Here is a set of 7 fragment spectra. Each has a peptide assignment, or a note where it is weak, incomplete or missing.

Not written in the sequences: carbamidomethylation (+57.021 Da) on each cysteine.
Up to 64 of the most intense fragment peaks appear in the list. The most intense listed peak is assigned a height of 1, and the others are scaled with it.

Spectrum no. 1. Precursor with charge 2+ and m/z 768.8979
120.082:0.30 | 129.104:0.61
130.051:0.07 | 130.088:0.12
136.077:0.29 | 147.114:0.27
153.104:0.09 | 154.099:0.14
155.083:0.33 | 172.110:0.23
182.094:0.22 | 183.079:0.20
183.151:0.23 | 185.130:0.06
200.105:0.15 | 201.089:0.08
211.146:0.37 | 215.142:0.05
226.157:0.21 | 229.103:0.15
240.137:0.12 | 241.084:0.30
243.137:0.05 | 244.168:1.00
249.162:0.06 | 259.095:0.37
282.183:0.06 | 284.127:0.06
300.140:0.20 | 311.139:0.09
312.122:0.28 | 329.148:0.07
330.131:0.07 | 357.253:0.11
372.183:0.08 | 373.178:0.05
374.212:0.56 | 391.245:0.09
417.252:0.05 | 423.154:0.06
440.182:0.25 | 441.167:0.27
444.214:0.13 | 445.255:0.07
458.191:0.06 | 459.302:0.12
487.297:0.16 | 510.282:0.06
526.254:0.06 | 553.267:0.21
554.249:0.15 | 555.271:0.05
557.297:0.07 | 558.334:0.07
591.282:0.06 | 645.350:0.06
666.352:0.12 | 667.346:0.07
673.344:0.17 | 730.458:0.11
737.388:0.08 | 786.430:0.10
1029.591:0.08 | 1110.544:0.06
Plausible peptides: unknown

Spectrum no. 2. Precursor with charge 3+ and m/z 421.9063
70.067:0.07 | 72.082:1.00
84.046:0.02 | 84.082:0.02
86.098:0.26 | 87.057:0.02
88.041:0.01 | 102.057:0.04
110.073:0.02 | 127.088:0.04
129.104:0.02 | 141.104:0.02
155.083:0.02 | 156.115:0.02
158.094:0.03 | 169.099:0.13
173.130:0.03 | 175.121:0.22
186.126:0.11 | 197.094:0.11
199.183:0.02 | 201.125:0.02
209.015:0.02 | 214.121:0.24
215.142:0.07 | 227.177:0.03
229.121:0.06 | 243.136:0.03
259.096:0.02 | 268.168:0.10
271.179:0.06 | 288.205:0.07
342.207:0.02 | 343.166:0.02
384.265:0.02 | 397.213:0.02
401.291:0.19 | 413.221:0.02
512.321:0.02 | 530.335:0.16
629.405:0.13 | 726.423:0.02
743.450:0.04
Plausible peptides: no reliable match

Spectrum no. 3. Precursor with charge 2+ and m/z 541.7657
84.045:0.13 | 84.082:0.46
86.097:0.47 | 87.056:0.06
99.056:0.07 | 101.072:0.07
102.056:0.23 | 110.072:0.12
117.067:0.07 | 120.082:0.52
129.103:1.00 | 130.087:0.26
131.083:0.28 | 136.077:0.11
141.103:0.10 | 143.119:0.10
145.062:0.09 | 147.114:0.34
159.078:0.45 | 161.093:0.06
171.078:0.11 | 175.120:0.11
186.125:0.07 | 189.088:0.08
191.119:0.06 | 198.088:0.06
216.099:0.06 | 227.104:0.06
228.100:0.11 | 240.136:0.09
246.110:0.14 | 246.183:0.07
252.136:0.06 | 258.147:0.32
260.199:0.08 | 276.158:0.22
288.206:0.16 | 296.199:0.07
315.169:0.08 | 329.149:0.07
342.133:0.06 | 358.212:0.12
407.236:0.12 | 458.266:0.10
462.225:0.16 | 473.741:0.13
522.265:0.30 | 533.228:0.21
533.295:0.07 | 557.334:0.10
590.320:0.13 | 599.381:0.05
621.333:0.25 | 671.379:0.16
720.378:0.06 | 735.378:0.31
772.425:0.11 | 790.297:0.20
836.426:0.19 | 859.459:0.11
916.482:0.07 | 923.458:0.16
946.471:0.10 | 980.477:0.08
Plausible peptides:
- TGSTNVDM[+15.9949]LK selected as M+1 (0.99)
Formula: C43H76N12O18S
Matched peaks: 84.082: immonium K-NH3 | 86.097: immonium L/I | 87.056: immonium N | 129.103: y1-H2O | 130.087: y1-NH3 | 131.083: a2 | 147.114: y1 | 159.078: b2 | 228.100: b3-H2O | 246.110: b3 | 260.199: y2 | 315.169: TNV internal | 329.149: b4-H2O | 407.236: y3 | 458.266: y4-CH4SO | 522.265: y4 | 557.334: y5-CH4SO | 621.333: y5 | 671.379: y6-CH4SO | 735.378: y6 | 772.425: y7-CH4SO | 836.426: y7 | 859.459: y8-CH4SO | 916.482: y9-CH4SO | 923.458: y8 | 980.477: y9

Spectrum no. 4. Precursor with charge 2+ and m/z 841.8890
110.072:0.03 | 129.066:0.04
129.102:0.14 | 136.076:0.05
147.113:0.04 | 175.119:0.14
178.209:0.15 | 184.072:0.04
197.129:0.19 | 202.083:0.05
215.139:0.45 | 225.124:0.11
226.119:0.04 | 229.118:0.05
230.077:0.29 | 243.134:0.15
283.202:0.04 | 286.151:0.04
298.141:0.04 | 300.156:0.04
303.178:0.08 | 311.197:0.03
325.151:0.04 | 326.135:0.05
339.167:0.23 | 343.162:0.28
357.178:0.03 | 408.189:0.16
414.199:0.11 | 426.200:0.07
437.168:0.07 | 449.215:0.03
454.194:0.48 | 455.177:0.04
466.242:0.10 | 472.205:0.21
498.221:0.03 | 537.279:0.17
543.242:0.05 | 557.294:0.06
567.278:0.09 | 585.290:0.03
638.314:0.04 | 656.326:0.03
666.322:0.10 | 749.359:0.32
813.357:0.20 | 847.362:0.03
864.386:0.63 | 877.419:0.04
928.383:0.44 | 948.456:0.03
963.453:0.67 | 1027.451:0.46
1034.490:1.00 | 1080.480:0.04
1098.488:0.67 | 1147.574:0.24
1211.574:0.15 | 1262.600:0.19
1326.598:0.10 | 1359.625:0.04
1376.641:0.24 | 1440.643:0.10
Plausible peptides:
- EINDLAVDM[+15.9949]EAYQR (0.99)
Formula: C70H111N19O27S; Precursor mass error: +1.0 ppm
Matched peaks: 136.076: immonium Y | 175.119: y1 | 202.083: ND-CO internal | 215.139: a2 | 225.124: b2-H2O | 229.118: DL internal | 230.077: ND internal | 243.134: b2 | 286.151: y2-NH3 | 300.156: DLA internal | 303.178: y2 | 339.167: b3-H2O | 343.162: IND internal | 357.178: b3 | 414.199: NDLA internal | 449.215: y3-NH3 | 454.194: b4-H2O | 455.177: b4-NH3 | 466.242: y3 | 472.205: b4 | 537.279: y4 | 557.294: a5 | 567.278: b5-H2O | 585.290: b5 | 638.314: b6-H2O | 656.326: b6 | 666.322: y5 | 749.359: y6-CH4SO | 813.357: y6 | 864.386: y7-CH4SO | 928.383: y7 | 963.453: y8-CH4SO | 1027.451: y8 | 1034.490: y9-CH4SO | 1080.480: y9-H2O | 1098.488: y9 | 1147.574: y10-CH4SO | 1211.574: y10 | 1262.600: y11-CH4SO | 1326.598: y11 | 1376.641: y12-CH4SO | 1440.643: y12

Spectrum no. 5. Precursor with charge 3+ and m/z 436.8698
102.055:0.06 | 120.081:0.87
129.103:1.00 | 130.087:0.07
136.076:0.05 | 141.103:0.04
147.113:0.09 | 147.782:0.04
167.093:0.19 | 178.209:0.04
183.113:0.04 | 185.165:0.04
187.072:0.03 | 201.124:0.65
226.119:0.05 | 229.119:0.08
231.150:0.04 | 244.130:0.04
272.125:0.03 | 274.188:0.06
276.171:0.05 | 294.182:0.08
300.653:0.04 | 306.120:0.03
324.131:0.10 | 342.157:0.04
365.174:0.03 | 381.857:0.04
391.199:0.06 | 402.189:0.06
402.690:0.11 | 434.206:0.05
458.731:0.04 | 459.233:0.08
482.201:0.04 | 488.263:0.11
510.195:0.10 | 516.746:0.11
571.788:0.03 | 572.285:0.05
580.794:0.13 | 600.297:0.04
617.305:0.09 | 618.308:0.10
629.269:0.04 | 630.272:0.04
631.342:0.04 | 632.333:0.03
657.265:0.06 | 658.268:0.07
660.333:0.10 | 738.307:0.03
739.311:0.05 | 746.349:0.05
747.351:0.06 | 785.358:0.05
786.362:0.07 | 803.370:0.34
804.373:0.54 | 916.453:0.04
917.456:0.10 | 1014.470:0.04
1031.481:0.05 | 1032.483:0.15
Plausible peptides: unidentified

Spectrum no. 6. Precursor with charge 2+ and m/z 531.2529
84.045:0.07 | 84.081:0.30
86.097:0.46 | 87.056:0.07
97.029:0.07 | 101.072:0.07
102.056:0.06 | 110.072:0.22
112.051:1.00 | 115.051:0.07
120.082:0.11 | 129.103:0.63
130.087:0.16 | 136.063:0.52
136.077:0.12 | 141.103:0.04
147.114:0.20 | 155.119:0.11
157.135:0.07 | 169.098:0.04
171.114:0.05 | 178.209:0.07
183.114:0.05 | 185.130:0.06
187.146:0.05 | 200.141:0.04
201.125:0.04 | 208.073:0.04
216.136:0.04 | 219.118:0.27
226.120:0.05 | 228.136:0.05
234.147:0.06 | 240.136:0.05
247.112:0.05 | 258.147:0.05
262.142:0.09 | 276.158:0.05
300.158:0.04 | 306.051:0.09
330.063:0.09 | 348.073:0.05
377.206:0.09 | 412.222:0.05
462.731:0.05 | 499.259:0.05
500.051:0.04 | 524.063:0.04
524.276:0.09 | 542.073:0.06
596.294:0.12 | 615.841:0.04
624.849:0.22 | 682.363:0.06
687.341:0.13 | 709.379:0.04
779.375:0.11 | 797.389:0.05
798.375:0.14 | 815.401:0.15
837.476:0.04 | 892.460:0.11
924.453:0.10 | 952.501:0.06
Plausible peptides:
- M[+15.9949]VQYFTEK (0.99)
Formula: C48H72N10O15S; Precursor mass error: +1.2 ppm
Matched peaks: 84.045: immonium E-H2O | 84.081: immonium K-NH3 | 101.072: immonium Q | 102.056: immonium E | 120.082: immonium F | 129.103: y1-H2O | 130.087: y1-NH3 | 136.077: immonium Y | 147.114: y1 | 183.114: b2-CH4SO | 219.118: a2 | 247.112: b2 | 258.147: y2-H2O | 276.158: y2 | 377.206: y3 | 499.259: parent-CH4SO++ | 524.276: y4 | 687.341: y5 | 797.389: y6-H2O | 798.375: y6-NH3 | 815.401: y6

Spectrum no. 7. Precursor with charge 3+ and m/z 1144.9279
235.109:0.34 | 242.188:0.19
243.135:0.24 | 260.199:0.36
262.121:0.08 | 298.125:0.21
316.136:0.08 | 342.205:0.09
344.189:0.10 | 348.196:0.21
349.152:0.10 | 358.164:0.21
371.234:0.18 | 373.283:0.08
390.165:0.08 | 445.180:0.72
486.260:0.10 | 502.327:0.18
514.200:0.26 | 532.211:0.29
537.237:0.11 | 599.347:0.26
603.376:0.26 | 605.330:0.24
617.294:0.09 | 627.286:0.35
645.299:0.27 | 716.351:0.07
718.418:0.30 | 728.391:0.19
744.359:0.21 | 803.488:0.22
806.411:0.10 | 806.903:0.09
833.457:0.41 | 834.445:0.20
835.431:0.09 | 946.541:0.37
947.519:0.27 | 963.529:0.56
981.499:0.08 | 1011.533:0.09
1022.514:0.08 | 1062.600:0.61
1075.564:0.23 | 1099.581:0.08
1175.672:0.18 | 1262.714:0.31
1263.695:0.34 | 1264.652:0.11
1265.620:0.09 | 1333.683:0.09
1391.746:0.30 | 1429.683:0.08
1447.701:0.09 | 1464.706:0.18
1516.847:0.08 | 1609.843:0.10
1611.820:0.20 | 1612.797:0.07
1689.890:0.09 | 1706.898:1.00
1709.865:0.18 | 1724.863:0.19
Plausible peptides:
- SFIKELDIESTSNFLPSMESIVCSLTEILK selected as M+2 (0.95)
Formula: C152H248N34O51S2
Matched peaks: 235.109: b2 | 242.188: y2-H2O | 243.135: EL internal | 260.199: y2 | 262.121: NF internal | 298.125: PSM-H2O internal | 316.136: PSM internal | 342.205: LDI internal | 344.189: LTE internal | 348.196: b3 | 349.152: SNF internal | 358.164: ELD internal | 371.234: IKE internal | 373.283: y3 | 390.165: STSN internal | 445.180: PSME internal | 486.260: KELD internal | 502.327: y4 | 532.211: PSMES internal | 603.376: y5 | 605.330: b5 | 645.299: PSMESI internal | 718.418: b6 | 803.488: y7 | 806.411: b14++ | 806.903: b14++ 13C | 833.457: b7 | 946.541: b8 | 963.529: y8 | 1011.533: b18-H2O++ | 1062.600: y9 | 1075.564: b9 | 1175.672: y10 | 1262.714: y11 | 1263.695: b11 | 1333.683: b12-NH3 | 1391.746: y12 | 1447.701: b13-NH3 | 1464.706: b13 | 1609.843: y14 | 1611.820: b14 | 1612.797: b14 13C | 1689.890: y15-NH3 | 1706.898: y15 | 1724.863: b15

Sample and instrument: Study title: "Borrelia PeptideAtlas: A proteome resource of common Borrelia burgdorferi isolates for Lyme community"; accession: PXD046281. The specimen is from Borreliella burgdorferi. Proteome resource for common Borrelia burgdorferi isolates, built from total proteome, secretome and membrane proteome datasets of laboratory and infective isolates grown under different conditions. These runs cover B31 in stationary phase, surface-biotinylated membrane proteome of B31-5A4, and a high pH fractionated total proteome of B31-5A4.